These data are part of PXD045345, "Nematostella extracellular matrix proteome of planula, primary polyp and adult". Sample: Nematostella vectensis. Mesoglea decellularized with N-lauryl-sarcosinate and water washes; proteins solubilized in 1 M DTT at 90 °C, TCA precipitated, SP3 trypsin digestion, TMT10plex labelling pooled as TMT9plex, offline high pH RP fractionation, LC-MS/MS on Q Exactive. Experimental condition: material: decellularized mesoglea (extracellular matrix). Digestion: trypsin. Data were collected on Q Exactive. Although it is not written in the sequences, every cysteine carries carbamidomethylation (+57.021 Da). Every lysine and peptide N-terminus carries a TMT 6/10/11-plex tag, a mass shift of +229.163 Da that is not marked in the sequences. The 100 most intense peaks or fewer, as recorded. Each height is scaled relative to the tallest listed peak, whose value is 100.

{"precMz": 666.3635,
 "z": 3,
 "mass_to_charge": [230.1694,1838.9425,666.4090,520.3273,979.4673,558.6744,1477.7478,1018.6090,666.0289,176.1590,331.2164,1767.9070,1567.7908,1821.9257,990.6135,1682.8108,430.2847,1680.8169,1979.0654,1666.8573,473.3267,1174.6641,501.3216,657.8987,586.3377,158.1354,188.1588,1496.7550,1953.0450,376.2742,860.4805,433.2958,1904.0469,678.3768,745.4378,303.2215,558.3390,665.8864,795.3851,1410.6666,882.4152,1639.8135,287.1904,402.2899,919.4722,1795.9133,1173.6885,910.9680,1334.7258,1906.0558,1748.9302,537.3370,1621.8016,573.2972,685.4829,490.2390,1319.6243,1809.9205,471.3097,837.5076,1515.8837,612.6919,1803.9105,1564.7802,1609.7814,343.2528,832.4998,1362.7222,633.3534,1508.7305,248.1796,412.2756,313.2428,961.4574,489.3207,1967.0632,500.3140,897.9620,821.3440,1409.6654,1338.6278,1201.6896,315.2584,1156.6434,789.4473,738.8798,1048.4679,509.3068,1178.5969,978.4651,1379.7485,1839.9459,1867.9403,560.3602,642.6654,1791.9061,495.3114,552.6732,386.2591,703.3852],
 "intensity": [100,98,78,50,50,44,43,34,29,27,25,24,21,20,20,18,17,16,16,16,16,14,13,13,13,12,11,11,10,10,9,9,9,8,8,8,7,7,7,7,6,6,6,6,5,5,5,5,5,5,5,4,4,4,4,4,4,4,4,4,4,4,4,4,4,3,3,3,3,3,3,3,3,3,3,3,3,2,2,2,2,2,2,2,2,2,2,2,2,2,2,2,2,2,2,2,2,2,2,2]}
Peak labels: 230.1694: tag ion, 303.2215: a1, 331.2164: b1, 376.2742: y1, 402.2899: a2, 412.2756: b2-18, 430.2847: b2, 433.2958: y2, 473.3267: a3, 490.2390: y7(2+), 501.3216: b3, 520.3273: y3, 558.3390: b6(2+), 795.3851: y5, 882.4152: y6, 961.4574: y7-18, 979.4673: y7, 990.6135: a5, 1018.6090: b5, 1334.7258: a8, 1362.7222: b8, 1477.7478: b9, 1496.7550: y9, 1564.7802: b10, 1567.7908: y10, 1621.8016: b11, 1666.8573: y11
First choice: TVACKPSCDSGK
P(correct): 99%
Error: -0.2 ppm | Intensity explained: 43% | Bond coverage: 10 of 11 | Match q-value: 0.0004 | Protein: MACPF domain-containing protein (NEMVEDRAFT_v1g196263, A7RF41) | Protein's organism: Nematostella vectensis | Neutral mass: 1996.069 Da | Residues whose order the peaks leave open: C4-K5